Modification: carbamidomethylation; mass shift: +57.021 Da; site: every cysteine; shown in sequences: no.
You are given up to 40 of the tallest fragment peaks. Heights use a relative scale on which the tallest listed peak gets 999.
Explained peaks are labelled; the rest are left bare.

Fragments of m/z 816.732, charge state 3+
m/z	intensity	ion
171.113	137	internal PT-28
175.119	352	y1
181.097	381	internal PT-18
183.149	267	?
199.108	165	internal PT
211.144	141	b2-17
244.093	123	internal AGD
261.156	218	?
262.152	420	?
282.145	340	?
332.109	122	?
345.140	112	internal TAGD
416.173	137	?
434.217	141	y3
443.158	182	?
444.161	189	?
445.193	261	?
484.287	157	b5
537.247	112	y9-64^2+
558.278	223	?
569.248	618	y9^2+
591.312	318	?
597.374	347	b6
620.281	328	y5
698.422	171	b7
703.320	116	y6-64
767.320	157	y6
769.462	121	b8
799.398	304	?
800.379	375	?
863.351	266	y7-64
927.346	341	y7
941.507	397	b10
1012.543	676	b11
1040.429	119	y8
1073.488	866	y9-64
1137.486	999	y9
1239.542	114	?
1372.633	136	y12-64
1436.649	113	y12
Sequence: KVNAAITAGDAPTTPLCM(ox)GECVR
Certainty: 0.99
Could also be: none in contention
Molecular formula: C100H170N30O35S3; Monoisotopic mass: 2447.1607 Da; Explained intensity: 69%; Backbone bonds with an ion: 13 of 22; Source protein: Gephyrin (BmGphn, A0A2Z6BY24); Organism: Bombyx mori; Measured neutral mass: 2447.174 Da

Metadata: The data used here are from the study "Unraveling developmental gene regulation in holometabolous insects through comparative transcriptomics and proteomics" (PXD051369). The origin of the sample is Bombyx mori. enzyme=trypsin. The instrument in this experiment was Orbitrap Exploris 480; ions were fragmented by HCD.